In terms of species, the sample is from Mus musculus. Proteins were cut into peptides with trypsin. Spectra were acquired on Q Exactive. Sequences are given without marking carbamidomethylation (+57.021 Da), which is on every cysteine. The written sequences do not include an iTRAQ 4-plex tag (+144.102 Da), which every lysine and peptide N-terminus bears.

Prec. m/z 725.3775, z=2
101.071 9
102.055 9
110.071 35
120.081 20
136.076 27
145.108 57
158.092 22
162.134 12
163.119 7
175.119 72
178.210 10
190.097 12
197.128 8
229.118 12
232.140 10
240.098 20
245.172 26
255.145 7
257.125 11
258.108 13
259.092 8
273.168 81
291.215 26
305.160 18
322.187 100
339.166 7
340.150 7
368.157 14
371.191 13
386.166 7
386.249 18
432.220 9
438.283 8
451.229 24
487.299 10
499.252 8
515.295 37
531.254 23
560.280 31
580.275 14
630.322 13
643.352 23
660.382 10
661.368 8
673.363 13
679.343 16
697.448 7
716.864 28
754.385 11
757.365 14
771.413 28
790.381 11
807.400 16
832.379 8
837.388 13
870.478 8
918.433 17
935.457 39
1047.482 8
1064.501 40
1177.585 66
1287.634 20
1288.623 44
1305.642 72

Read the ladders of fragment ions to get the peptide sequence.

The 2+ precursor ion, m/z 725.3775, has neutral mass 1448.740 Da.

y ladder as read from the C-terminus, with water plus a proton (19.018) as the base:
y1 175.119: +156.101 = R
y2 322.187: +147.068 = F
y3 451.229: +129.042 = E
y4 580.275: +129.046 = E
y5 679.343: +99.068 = V
y6 807.400: +128.057 = Q
y7 935.457: +128.057 = Q
y8 1064.501: +129.044 = E
y9 1177.585: +113.084 = L/I
Gap from the last y ion to MH+: 272.16 = Q with the terminal +144.10

In the b series, reading runs from the N-terminus and begins at a proton (1.007):
b1 273.168: +272.161 = Q with the terminal +144.10
b2 386.249: +113.081 = L/I
b3 515.295: +129.046 = E
b4 643.352: +128.057 = Q
b5 771.413: +128.061 = Q
b6 870.478: +99.065 = V

So the match is QLEQQVEEFR, and its mass works out to 1448.738 Da. The ladders do not distinguish L from I.

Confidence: firm
Fragment assignments: {"y2+": 322.187, "b1+": 273.168, "y1+": 175.119, "y9+": 1177.585, "tag ion": 145.108, "y8+": 1064.501, "y7+": 935.457, "b3+": 515.295, "b5+": 771.413, "p-NH3++": 716.864, "a1+": 245.172, "y3+": 451.229, "b4+": 643.352, "y1-NH3+": 158.092, "internal-EQ-H2O": 240.098, "F immonium": 120.081, "b2+": 386.249, "y2-NH3+": 305.160, "y7-NH3+": 918.433, "y5+": 679.343, "y6+": 807.400, "y4+": 580.275, "internal-EQQ-H2O": 368.157, "internal-LEQ": 371.191, "internal-EQ": 258.108, "internal-VE": 229.118, "b5-NH3+": 754.385, "y6-NH3+": 790.381, "internal-QQ": 257.125, "a3+": 487.299, "Q immonium": 101.071, "E immonium": 102.055, "b6+": 870.478, "internal-EE": 259.092, "y8-NH3+": 1047.482, "internal-LEQQ": 499.252, "internal-EQQ": 386.166}